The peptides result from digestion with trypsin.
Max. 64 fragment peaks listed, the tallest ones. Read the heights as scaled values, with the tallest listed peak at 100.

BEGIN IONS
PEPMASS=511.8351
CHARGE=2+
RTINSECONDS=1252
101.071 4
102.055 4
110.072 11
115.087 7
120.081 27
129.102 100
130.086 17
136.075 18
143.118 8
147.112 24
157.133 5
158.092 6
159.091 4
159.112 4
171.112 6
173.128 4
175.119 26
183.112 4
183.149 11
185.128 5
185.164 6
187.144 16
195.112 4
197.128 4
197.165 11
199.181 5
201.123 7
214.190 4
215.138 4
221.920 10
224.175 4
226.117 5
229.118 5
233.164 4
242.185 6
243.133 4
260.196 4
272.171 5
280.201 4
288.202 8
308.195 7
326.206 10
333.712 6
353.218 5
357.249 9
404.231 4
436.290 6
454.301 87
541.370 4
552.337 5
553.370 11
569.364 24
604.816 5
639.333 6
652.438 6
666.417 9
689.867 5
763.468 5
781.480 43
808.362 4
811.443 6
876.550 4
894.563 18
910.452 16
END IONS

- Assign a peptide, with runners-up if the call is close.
  KIEVVPPIK [almost certain, 99%]

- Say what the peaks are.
  imm E at 102.055, y1-H2O at 129.102, y1-NH3 at 130.086, y1 at 147.112, int PP at 195.112, int VP at 197.128, int EV-CO at 201.123, a2 at 214.190, int IE-CO at 215.138, b2-H2O at 224.175, int EV at 229.118, b2 at 242.185, int IE at 243.133, y2 at 260.196, int PPI at 308.195, b6 2+ at 333.712, b3-H2O at 353.218, y3 at 357.249, y4-H2O at 436.290, y4 at 454.301, a5 at 541.370, b5-NH3 at 552.337, y5 at 553.370, b5 at 569.364, y6 at 652.438, b6 at 666.417, b7 at 763.468, y7 at 781.480, b8 at 876.550, y8 at 894.563

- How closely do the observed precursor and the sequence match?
  Calc. m/z 511.8341, error +2.0 ppm.

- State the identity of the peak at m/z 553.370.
  Identity of m/z 553.370: y5 - the last 5 residues (VPPIK), charge 1+.

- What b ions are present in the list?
  b2, b5, b6, b7 and b8.

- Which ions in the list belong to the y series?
  y1, y2, y3, y4, y5, y6, y7 and y8.